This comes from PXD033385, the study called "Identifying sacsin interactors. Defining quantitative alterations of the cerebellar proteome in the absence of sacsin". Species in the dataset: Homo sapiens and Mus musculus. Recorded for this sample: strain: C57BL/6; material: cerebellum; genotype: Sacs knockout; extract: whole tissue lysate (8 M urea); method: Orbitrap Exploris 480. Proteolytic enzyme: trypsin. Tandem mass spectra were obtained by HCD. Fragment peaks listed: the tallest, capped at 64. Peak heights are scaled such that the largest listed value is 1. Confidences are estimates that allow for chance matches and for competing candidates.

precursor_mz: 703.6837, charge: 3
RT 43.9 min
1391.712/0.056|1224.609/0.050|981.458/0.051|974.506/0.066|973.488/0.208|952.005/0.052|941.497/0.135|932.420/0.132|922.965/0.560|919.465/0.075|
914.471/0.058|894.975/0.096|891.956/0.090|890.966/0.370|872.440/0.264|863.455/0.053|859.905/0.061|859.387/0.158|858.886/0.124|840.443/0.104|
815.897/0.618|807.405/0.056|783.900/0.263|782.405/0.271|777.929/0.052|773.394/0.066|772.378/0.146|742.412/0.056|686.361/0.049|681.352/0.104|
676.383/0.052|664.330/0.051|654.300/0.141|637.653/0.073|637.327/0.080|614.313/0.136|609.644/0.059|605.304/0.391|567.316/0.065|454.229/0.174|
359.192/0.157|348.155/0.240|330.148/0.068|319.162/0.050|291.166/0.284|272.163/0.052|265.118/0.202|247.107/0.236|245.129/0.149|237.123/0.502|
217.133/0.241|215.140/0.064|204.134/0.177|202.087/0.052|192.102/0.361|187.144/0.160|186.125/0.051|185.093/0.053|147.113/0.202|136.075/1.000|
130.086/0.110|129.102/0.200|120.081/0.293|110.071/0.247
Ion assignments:
ion	m/z
y1 +K	147.113
y2 +G	204.134
y3 +S	291.166
y4 +Y	454.229
y5 +L	567.316
y6 +N	681.352
y13²⁺	772.378
y14²⁺ +S	815.897
y15²⁺ +L	872.440
y16²⁺ +T	922.965
y17²⁺ +T	973.488
b2 +YT	265.118
y1-H2O	129.102
y1-NH3	130.086
y2-H2O	186.125
y6-NH3	664.330
y14-CH4SO²⁺	783.900
y15-CH4SO²⁺	840.443
y16-CH4SO²⁺	890.966
b2-H2O	247.107
b3-H2O	348.155
a2	237.123
internal-TL-CO	187.144
internal-TL	215.140
immonium Y	136.075
Putative peptide: YTTLSYRAPEM[+15.9949]VNLYSGK
Probability: 0.99
Explained intensity: 59%
Cleavages seen: 11 of 17
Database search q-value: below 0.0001
Residues whose order the peaks leave open: Y6-V12